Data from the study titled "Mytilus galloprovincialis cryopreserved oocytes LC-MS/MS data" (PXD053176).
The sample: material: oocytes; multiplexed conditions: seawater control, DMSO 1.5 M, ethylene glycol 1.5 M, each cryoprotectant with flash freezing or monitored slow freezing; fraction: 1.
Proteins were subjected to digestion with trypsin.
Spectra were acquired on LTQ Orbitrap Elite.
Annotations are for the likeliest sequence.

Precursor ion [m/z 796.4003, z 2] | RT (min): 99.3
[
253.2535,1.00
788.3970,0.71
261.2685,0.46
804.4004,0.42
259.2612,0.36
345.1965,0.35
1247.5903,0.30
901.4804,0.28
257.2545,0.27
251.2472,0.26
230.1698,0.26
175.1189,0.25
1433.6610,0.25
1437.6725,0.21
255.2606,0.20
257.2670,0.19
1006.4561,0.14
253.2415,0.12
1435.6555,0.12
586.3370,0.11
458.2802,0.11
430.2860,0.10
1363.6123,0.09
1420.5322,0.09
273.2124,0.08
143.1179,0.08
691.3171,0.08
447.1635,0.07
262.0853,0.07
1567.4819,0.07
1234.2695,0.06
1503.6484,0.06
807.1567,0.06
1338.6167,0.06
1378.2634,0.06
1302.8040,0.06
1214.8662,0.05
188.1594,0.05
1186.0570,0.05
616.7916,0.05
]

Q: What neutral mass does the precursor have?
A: Evaluating 2 × (m/z − 1.00728) gives 1590.786 Da.

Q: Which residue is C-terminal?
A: Arginine, R.

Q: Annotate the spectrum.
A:
y1 +R: 175.1189
y5: 691.3171
y6 +L: 804.4004
y8 +SD: 1006.4561
y10 +LQ: 1247.5903
b1 +(tmt)-D: 345.1965
b2 +L: 458.2802
b3 +Q: 586.3370
b5 +SD: 788.3970
b6 +L: 901.4804
y3-NH3: 447.1635
a2: 430.2860
tag ion: 230.1698

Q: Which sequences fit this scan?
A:
1. (tmt)-DLQSDLVQC(cam)ER: 0.99

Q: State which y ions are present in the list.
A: y1, y5, y6, y8 and y10.

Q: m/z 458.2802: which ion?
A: The ion at m/z 458.2802 is b2, corresponding to the first 2 residues (DL), charge 1+.

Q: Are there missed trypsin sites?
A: Missed sites: 0.

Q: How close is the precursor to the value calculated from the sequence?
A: The computed m/z is 796.4010; the error is therefore -0.9 ppm.